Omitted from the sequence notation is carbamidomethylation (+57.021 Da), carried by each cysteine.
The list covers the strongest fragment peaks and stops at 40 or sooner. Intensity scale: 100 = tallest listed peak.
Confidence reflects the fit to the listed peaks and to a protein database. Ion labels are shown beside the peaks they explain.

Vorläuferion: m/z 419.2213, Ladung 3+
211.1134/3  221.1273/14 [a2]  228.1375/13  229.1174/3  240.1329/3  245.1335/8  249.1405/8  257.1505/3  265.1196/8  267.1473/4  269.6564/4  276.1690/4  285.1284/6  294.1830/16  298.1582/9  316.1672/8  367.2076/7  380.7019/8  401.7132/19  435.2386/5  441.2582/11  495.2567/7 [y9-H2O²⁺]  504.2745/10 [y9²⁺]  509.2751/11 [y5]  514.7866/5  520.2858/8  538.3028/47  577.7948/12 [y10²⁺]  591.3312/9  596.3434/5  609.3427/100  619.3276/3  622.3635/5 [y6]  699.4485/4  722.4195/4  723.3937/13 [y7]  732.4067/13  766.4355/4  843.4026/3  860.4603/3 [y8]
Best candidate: TFFHTIGFASK (leaning, 65%); or TFFHTLGFASK (doubtful, 30%)
Mass alone cannot separate the I and L versions.
Observed mass: 1254.642 Da

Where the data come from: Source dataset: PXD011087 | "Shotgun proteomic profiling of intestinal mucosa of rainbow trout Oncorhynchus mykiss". The specimen is from Oncorhynchus mykiss. Experimental condition: material: posterior intestinal mucosa; treatment: mock exposure (sterile tryptic soya broth); time: 3 days post exposure; extract: FASP tryptic digest. Digested with trypsin. The instrument used was TripleTOF 5600.